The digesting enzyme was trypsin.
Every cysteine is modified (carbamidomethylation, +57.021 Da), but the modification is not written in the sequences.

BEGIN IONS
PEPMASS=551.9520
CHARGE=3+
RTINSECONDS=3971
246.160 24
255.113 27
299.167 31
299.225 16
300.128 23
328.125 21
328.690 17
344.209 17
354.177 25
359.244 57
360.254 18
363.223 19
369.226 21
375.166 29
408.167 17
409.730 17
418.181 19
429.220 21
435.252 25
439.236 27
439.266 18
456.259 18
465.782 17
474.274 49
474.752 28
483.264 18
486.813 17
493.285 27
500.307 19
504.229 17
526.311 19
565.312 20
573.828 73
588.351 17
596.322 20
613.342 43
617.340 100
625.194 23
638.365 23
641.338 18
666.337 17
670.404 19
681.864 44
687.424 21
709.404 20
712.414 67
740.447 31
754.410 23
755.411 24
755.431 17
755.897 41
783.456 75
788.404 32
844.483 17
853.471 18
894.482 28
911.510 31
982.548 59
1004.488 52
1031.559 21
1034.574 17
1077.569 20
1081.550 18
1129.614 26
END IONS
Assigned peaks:
  246.160 y2
  359.244 y3
  474.274 y4
  573.828 y10²⁺
  617.340 y11²⁺
  681.864 y12²⁺
  755.411 y13²⁺
  456.259 y4-H2O
  613.342 y5-NH3
  712.414 y6-NH3
  783.456 y7-NH3
  911.510 y8-NH3
  982.548 y9-NH3
  1129.614 y10-NH3
  565.312 y10-NH3²⁺
Matches: {"GSFESFAQAVRDIAR": "fairly high"}
Elemental formula: C72H112N22O23
Explained intensity: 40%
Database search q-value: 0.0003
Neutral mass: 1652.834 Da